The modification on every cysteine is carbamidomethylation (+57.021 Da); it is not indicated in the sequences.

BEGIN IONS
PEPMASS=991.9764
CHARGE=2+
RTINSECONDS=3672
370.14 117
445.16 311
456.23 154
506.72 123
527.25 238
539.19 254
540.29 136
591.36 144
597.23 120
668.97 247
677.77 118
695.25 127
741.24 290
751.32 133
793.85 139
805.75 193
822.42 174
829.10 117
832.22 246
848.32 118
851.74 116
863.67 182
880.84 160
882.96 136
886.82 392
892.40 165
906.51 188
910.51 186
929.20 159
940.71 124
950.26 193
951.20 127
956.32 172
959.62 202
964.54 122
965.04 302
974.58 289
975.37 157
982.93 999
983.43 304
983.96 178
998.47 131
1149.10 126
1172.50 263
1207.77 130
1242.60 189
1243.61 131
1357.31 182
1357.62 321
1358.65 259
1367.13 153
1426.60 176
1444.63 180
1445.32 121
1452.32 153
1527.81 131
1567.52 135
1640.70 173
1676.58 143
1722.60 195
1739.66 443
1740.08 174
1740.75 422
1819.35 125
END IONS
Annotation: 539.19 (y_5+), 1242.60 (y_12+), 1357.62 (y_13+), 1527.81 (y_15+), 456.23 (b_4+), 527.25 (b_5+), 741.24 (b_7+), 1444.63 (b_14+), 1640.70 (b_16+), 1739.66 (b_17+), 1426.60 (b_14-H2O+), 1722.60 (b_17-NH3+), 982.93 (precursor-H2O++), 1243.61 (y_12+ 13C), 1358.65 (y_13+ 13C)
Assignment: [Gln->pyro-Glu]-QKTDAVDASSAEEEPVVPK, high, 90%
Chemical formula: C84H135N21O34
Calculated monoisotopic mass: 1981.9480 Da
Mass error: -4.9 ppm
Intensity explained: 32%
Cleavages seen: 7 of 18
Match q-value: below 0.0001
Species: Prymnesium parvum
Neutral mass: 1981.938 Da

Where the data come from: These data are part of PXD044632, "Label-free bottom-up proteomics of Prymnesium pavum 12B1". The specimen is from Prymnesium parvum. Experimental condition: strain: 12B1; material: lyophilized cell pellet; extract: tryptic peptides (urea/SDS lysate). The protein sample was treated with trypsin for digestion. Instrument and fragmentation method: Orbitrap Fusion, CID. Fragment m/z values are accurate only to about 0.5.